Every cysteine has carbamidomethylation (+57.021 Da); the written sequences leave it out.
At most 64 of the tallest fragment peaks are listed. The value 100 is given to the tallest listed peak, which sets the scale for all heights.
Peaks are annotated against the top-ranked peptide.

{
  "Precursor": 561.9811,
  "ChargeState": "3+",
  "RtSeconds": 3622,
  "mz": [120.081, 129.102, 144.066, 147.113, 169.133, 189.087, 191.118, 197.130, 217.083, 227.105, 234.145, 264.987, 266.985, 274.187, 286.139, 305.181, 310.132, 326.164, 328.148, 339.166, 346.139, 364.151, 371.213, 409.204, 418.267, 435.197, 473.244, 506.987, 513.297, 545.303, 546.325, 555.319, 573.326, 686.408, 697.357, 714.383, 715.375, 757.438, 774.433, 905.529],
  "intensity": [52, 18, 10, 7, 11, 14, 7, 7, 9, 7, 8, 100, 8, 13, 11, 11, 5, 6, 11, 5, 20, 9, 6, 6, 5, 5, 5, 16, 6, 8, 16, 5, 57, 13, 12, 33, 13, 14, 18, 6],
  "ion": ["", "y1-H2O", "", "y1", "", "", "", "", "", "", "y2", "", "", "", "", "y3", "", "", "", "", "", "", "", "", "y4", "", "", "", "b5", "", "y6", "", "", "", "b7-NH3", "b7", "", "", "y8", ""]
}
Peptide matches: {"GKIDVSNPVEVGAIASK": "almost certain"}
Molecular formula: C73H126N20O25
Explained intensity: 23%
Cleavages seen: 8 of 16
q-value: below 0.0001
Protein's organism: Streptococcus pneumoniae
Observed mass: 1682.921 Da
Order not shown by the fragments: G1-V5, S6-N7, P8-V9, E10-V11, G12-A13

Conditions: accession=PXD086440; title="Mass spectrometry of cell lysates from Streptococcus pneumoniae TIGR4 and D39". The study covers Streptococcus pneumoniae TIGR4 and Streptococcus pneumoniae D39. Cell lysates of Streptococcus pneumoniae strains TIGR4, a TIGR4 prp deletion mutant and D39 were fractionated by size-exclusion chromatography to identify an unknown protease. Protein bands from SDS-PAGE of the collected fractions were excised and identified by LC-MS/MS. Experimental condition: strain: TIGR4; genotype: wild type; material: cell lysate; extract: size-exclusion fractions 4-5, >10 kDa, SDS-PAGE band. Digestion protease: trypsin. The data come from Q Exactive HF.